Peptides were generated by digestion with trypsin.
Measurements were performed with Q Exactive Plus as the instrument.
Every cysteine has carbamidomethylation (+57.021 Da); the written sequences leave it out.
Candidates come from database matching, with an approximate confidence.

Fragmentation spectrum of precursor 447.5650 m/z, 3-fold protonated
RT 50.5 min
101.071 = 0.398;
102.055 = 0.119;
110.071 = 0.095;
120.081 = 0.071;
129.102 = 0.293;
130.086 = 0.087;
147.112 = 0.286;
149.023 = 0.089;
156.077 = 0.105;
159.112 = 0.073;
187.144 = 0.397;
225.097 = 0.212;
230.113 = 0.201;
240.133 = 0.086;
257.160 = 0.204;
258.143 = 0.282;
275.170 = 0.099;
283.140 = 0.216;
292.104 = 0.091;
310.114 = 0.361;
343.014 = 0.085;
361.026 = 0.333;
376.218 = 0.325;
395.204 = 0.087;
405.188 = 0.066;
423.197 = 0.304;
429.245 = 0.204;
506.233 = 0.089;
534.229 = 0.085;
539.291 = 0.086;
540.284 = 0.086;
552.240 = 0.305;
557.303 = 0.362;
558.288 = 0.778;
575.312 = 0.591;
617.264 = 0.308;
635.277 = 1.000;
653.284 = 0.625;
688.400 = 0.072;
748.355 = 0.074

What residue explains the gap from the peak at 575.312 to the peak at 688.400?
The interval measures 113.088 and matches leucine or isoleucine (L/I), residue mass 113.084.

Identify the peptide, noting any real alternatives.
{"N(deam)HGLETLQATQK": 0.98}

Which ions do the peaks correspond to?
{"101.071": "imm(Q)", "102.055": "imm(E)", "110.071": "imm(H)", "129.102": "y1-H2O", "130.086": "y1-NH3", "147.112": "y1", "225.097": "a2", "230.113": "int(TQ)", "257.160": "y2-H2O", "258.143": "y2-NH3", "275.170": "y2", "292.104": "b3-H2O", "310.114": "b3", "376.218": "y3", "395.204": "a4", "405.188": "b4-H2O", "423.197": "b4", "429.245": "y4-H2O", "534.229": "b5-H2O", "552.240": "b5", "557.303": "y5-H2O", "558.288": "y5-NH3", "575.312": "y5", "635.277": "b6-H2O", "653.284": "b6", "688.400": "y6", "748.355": "b7-H2O"}

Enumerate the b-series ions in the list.
b3, b4, b5 and b6.

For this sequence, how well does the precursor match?
Error 0.0 ppm vs. calculated m/z 447.5650.

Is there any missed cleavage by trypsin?
Missed cleavages: none.

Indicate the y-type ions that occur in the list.
y1, y2, y3, y5 and y6.